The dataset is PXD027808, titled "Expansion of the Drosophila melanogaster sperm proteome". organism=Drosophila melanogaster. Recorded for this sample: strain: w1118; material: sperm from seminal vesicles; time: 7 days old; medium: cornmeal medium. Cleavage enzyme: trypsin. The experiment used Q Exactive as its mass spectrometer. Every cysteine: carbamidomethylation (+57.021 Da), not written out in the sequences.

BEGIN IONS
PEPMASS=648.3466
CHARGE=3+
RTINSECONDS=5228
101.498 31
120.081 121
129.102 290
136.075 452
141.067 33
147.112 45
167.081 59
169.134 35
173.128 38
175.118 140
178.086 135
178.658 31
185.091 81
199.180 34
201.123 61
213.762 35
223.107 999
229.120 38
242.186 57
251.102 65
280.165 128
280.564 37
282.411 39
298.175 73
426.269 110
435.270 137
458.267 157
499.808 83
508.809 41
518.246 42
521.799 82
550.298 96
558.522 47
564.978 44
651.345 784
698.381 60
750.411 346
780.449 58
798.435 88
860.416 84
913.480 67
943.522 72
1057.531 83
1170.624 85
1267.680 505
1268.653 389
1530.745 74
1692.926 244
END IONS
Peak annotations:
223.107  a2
651.345  y5
1267.680  y11
136.075  immonium Y
750.411  y6
1692.926  y15
175.118  y1
435.270  y3
280.165  int PSL-H2O
120.081  immonium F
426.269  int PSLK
550.298  y4
798.435  y14(2+)
1170.624  y10
1057.531  y9
185.091  int PS
298.175  int PSL
943.522  b9
913.480  y7
251.102  b2
201.123  int SL
698.381  y12(2+)
167.081  int PS-H2O
242.186  int LK
564.978  y15(3+)
173.128  int SL-CO
ID: SYPSLKPLGSYVTDFLR
How sure: 99%
Runners-up: -
Calculated mass: 1942.0200 Da; Precursor error: -1.1 ppm; Intensity explained: 73%; Backbone bonds with an ion: 13 of 16; Measured neutral mass: 1942.018 Da